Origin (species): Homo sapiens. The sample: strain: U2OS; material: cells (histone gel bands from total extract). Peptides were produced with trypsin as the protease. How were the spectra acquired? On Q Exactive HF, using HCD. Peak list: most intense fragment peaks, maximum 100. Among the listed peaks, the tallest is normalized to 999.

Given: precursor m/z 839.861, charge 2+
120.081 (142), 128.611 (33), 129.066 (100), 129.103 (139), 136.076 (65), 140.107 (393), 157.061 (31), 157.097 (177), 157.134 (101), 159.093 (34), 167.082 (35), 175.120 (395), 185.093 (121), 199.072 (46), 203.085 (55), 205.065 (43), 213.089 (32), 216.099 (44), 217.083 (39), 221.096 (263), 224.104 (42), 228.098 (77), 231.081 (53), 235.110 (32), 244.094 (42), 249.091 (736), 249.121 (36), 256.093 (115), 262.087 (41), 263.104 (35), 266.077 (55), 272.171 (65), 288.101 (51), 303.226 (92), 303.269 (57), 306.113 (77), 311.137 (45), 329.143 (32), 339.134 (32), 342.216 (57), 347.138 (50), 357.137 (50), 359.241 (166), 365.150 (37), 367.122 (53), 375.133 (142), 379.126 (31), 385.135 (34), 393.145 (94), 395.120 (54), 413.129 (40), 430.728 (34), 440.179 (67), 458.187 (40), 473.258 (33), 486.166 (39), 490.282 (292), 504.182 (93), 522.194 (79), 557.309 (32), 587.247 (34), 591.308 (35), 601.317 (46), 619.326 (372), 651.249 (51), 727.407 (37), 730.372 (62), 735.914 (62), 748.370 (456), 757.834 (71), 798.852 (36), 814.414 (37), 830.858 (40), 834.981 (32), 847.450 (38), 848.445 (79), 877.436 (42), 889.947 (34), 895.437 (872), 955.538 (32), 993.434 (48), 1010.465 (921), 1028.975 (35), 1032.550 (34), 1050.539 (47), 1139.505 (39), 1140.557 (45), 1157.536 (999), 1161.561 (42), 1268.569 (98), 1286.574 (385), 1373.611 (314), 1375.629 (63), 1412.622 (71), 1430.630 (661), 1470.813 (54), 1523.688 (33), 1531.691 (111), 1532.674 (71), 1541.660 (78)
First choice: M(ox)TGSEFDFEEMK(prop)R, probability 90%
Mods: oxidation on M1 and propionylation on K12; Formula: C71H107N17O26S2; Matched intensity: 70%; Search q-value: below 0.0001; Organism: Homo sapiens; Order not shown by the fragments: none
Interpreted peaks:
y1 175.120
y2 359.241
y3 490.282
y4 619.326
y5 748.370
y6 895.437
y7 1010.465
y8 1157.536
y9 1286.574
y10 1373.611
y11 1430.630
y12 1531.691
b2 249.091
b3 306.113
b4 393.145
b5 522.194
y2-NH3 342.216
y3-NH3 473.258
y4-H2O 601.317
y7-NH3 993.434
y9-H2O 1268.569
y11-H2O 1412.622
y12-NH3++ 757.834
b2-CH4SO 185.093
b2-H2O 231.081
b3-H2O 288.101
b4-H2O 375.133
b5-CH4SO 458.187
b5-H2O 504.182
b6-H2O 651.249
a2 221.096
a4 365.150
precursor-H2O++ 830.858
SE-H2O internal 199.072
SE internal 217.083
FD-CO internal 235.110
FD internal 263.104
imm. F 120.081